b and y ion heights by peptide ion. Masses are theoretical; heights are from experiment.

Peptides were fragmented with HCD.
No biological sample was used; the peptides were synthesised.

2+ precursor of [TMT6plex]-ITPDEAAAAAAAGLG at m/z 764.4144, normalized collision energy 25
189.123 : 200 <y2>;
317.182 : 400 <y4>;
388.219 : 200 <y5>;
856.461 : 200 <b6>;
927.498 : 600 <b7>;
998.536 : 800 <b8>;
1069.573 : 1000 <b9>;
1140.610 : 800 <b10>;
1211.647 : 600 <b11>;
1339.706 : 200 <b13>

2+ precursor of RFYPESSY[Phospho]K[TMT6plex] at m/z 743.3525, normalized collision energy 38
304.177 : 350 <b2>;
376.276 : 660 <y1>;
467.240 : 1000 <b3>;
510.236 : 180 <y6++>;
564.293 : 180 <b4>;
619.305 : 110 <y2>;
693.336 : 550 <b5>;
706.337 : 260 <y3>;
780.367 : 120 <b6>;
793.369 : 610 <y4>;
1019.465 : 940 <y6>;
1182.528 : 150 <y7>;
1329.597 : 620 <y8>

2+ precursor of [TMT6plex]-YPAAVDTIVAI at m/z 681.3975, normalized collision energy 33
132.102 : 90 <y1>;
203.139 : 210 <y2>;
302.207 : 70 <y3>;
393.234 : 150 <b1>;
561.323 : 180 <b3>;
631.366 : 40 <y6>;
632.361 : 1000 <b4>;
730.435 : 30 <y7>;
731.429 : 440 <b5>;
846.456 : 570 <b6>;
947.504 : 1000 <b7>;
1060.588 : 380 <b8>;
1159.656 : 100 <b9>

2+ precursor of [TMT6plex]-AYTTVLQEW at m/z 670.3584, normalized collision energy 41
205.097 : 180 <y1>;
301.207 : 230 <b1>;
464.271 : 210 <b2>;
565.318 : 310 <b3>;
666.366 : 1000 <b4>;
765.434 : 630 <b5>;
878.518 : 180 <b6>;
1006.577 : 30 <b7>

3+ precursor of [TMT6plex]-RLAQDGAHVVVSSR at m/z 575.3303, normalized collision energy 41
175.119 : 1000 <y1>;
193.639 : 240 <b1++>;
250.181 : 40 <b2++>;
262.151 : 190 <y2>;
285.700 : 30 <b3++>;
349.183 : 230 <y3>;
349.729 : 110 <b4++>;
386.271 : 200 <b1>;
407.243 : 990 <b5++>;
435.753 : 540 <b6++>;
448.251 : 360 <y4>;
471.272 : 410 <b7++>;
499.355 : 50 <b2>;
539.801 : 170 <b8++>;
547.320 : 700 <y5>;
570.393 : 160 <b3>

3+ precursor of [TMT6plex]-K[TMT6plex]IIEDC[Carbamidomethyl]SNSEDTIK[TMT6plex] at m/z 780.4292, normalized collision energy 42
294.218 : 380 <b1++>;
350.760 : 410 <b2++>;
376.276 : 1000 <y1>;
407.302 : 230 <b3++>;
471.823 : 240 <b4++>;
489.360 : 320 <y2>;
529.337 : 870 <b5++>;
587.428 : 380 <b1>;
590.407 : 380 <y3>;
609.352 : 150 <b6++>;
652.868 : 60 <b7++>;
700.512 : 110 <b2>;
705.434 : 160 <y4>;
709.889 : 90 <b8++>;
753.405 : 20 <b9++>;
813.596 : 50 <b3>;
834.477 : 50 <y5>;
875.440 : 20 <b11++>;
921.509 : 60 <y6>;
942.639 : 60 <b4>;
1035.552 : 30 <y7>;
1057.666 : 90 <b5>;
1217.696 : 10 <b6>

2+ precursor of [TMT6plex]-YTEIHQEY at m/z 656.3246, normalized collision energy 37
182.081 : 110 <y1>;
393.234 : 70 <b1>;
437.237 : 120 <b5++>;
494.281 : 90 <b2>;
501.266 : 90 <b6++>;
565.788 : 20 <b7++>;
576.241 : 30 <y4>;
623.324 : 1000 <b3>;
736.408 : 820 <b4>;
873.467 : 110 <b5>

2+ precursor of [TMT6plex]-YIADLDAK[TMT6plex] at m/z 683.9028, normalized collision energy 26
376.276 : 60 <y1>;
393.234 : 280 <b1>;
447.313 : 830 <y2>;
506.318 : 210 <b2>;
562.340 : 120 <y3>;
577.355 : 150 <b3>;
675.424 : 670 <y4>;
692.382 : 680 <b4>;
790.451 : 190 <y5>;
805.466 : 100 <b5>;
861.488 : 320 <y6>;
920.493 : 1000 <b6>;
974.572 : 310 <y7>;
991.530 : 50 <b7>